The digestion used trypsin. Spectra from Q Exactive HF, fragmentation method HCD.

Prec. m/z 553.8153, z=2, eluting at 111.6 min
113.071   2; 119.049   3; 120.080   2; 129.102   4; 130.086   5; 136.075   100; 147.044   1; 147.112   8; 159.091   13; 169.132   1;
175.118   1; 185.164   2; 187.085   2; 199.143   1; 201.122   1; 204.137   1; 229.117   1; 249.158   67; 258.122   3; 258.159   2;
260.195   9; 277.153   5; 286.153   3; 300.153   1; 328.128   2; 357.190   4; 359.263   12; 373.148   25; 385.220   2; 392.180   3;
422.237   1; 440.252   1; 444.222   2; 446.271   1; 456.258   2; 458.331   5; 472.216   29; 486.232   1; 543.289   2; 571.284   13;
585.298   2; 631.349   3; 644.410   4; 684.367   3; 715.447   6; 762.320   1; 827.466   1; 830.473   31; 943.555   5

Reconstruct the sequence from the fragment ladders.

The precursor, m/z 553.8153 with charge state 2+, has neutral mass 1105.616 Da.

Series: y; read from: C-terminus; start: water plus a proton (19.018):
y1 147.112: +128.094 = K
y2 260.195: +113.083 = L/I
y3 359.263: +99.068 = V
y4 458.331: +99.068 = V
y5 644.410: +186.079 = W
y6 715.447: +71.037 = A
y7 830.473: +115.026 = D
y8 943.555: +113.082 = L/I
Last y ion to MH+: 163.07 = Y

Beginning at a proton (1.007), read the b ions from the N-terminus:
b2 277.153: +276.146 = a gap that fits L/I + Y (order open)
b3 392.180: +115.027 = D

Sequence matched: YIDAWVVIK (theoretical mass 1105.617 Da). The masses do not tell L from I, so that choice is not read from the ladders.

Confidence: 99%
Fragment matches: 147.112 [y1] | 260.195 [y2] | 359.263 [y3] | 458.331 [y4] | 644.410 [y5] | 715.447 [y6] | 830.473 [y7] | 943.555 [y8] | 277.153 [b2] | 392.180 [b3] | 129.102 [y1-H2O] | 130.086 [y1-NH3] | 249.158 [a2] | 199.143 [internal VV] | 201.122 [internal ID-CO] | 229.117 [internal ID] | 258.122 [internal AW] | 258.159 [internal WV-CO] | 286.153 [internal WV] | 300.153 [internal IDA] | 357.190 [internal AWV] | 373.148 [internal DAW] | 385.220 [internal WVV] | 456.258 [internal AWVV] | 472.216 [internal DAWV] | 486.232 [internal IDAW] | 136.075 [imm Y] | 159.091 [imm W]